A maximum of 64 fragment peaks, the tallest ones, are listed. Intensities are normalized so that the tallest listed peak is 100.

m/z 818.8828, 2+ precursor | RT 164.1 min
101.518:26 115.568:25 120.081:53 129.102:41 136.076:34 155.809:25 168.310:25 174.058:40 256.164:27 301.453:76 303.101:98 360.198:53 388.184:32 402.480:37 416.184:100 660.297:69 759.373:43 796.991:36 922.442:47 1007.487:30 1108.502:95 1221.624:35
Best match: (ac)-MELLGEYVGQDGQR - near certain
Modifications: acetylation on the N-terminus
Precursor error: -3.2 ppm
Intensity explained: 49%
Cleavages seen: 7 of 13
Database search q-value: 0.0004
Protein match: EKC/KEOPS complex subunit GON7 (GON7, P0C8B5)
Position in protein: 1-14
Observed mass: 1635.751 Da
Order taken from the database: G5-E6, V8-D11, G12-R14
Ions assigned: 136.076 -> Y immonium; 174.058 -> b1; 303.101 -> b2; 360.198 -> y3; 416.184 -> b3; 759.373 -> y7; 922.442 -> y8; 1108.502 -> y10

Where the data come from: Species of origin: Sus scrofa domesticus. Digestion enzyme: trypsin. MS/MS on Q Exactive HF, fragmentation by HCD.